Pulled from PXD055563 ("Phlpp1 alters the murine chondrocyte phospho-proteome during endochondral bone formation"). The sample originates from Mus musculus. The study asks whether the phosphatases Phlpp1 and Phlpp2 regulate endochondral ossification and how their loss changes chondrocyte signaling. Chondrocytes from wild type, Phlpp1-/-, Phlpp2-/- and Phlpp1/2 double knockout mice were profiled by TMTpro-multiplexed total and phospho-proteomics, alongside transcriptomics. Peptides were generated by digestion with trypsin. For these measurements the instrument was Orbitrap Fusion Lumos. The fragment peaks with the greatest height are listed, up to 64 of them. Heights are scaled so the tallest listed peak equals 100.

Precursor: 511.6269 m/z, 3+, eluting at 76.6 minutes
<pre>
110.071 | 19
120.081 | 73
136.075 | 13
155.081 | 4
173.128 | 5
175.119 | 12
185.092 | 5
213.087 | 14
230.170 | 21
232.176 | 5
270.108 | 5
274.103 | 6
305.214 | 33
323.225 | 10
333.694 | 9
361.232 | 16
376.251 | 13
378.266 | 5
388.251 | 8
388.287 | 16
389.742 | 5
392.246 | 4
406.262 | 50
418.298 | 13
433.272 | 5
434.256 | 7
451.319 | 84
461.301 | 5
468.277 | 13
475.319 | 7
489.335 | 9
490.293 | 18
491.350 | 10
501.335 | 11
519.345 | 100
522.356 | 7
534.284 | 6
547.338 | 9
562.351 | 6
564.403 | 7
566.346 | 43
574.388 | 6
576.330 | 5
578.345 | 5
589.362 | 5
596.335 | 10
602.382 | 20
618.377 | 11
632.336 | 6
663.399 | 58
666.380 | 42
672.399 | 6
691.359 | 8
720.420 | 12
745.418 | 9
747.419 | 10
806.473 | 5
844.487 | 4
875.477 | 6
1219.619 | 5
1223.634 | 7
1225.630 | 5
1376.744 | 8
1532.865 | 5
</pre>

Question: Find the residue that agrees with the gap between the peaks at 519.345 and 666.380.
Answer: That is a gap of 147.035, so it matches methionine (M) with oxidation (residue mass 147.035).

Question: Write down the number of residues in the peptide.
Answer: Residues: 8.

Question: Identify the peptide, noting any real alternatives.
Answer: (+304.21)-TIM(+15.99)FGPDK(+304.21)
Probability: 0.99

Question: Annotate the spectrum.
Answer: 451.319 y1 | 566.346 y2 | 663.399 y3 | 720.420 y4 | 406.262 b1 | 519.345 b2 | 666.380 b3 | 501.335 b2-18 | 602.382 b3-64 | 806.473 b5-64 | 378.266 a1 | 491.350 a2 | 490.293 precursor-64^3 | 1532.865 precursor | 155.081 GP internal | 185.092 PD-28 internal | 213.087 PD internal | 270.108 GPD internal | 120.081 immonium F | 305.214 tag ion

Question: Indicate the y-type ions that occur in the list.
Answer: y1, y2, y3 and y4.

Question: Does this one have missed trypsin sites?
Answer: There are none.

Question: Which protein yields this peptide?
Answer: Calnexin (Canx, P35564), residues 187 to 194 (other genes whose proteins hold it: 1).

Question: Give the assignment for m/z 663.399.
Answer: The ion at m/z 663.399 is y3, corresponding to the last 3 residues (PDK), charge 1+.